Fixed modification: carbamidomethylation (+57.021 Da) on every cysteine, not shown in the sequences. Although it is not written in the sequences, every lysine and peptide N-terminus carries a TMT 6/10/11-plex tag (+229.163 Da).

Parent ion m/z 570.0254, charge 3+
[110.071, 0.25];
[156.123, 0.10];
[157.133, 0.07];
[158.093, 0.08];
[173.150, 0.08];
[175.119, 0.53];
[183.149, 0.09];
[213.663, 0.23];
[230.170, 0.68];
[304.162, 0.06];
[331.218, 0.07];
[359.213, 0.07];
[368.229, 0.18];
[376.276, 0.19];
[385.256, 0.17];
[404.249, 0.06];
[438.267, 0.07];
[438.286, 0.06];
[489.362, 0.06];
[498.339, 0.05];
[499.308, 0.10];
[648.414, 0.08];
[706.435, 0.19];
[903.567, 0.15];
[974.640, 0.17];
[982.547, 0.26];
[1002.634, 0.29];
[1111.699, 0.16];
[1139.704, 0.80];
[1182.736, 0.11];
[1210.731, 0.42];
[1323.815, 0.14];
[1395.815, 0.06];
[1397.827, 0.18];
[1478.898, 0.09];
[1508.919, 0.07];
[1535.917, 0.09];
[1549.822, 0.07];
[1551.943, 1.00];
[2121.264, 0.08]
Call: TTNKVHAIPLR (99%)
PTMs: only the fixed ones
Formula: C71[13C]8H136N20[15N]2O19
Monoisotopic mass: 1707.0561 Da
Precursor mass error: -1.0 ppm
Order not fixed by the main ion series: T2-K4, P9-L10
Assigned peaks:
- 1139.704: b6
- 230.170: tag ion
- 175.119: y1
- 1210.731: b7
- 1002.634: b5
- 110.071: immonium H
- 706.435: y6
- 368.229: y3-NH3
- 385.256: y3
- 974.640: a5
- 1111.699: a6
- 903.567: b4
- 1323.815: b8
- 1182.736: a7
- 158.093: y1-NH3
- 331.218: b1
- 498.339: y4

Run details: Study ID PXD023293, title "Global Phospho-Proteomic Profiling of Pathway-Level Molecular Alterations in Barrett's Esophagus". Organism(s): Homo sapiens. Sample conditions: material: esophageal biopsy; multiplexed: Barrett's esophagus, paired adjacent normal and non-Barrett's control biopsies. Protein digestion was performed with trypsin. Instrument = Q Exactive HF-X. Processing: isotope clusters collapsed and converted to charge 1; other peaks left as measured.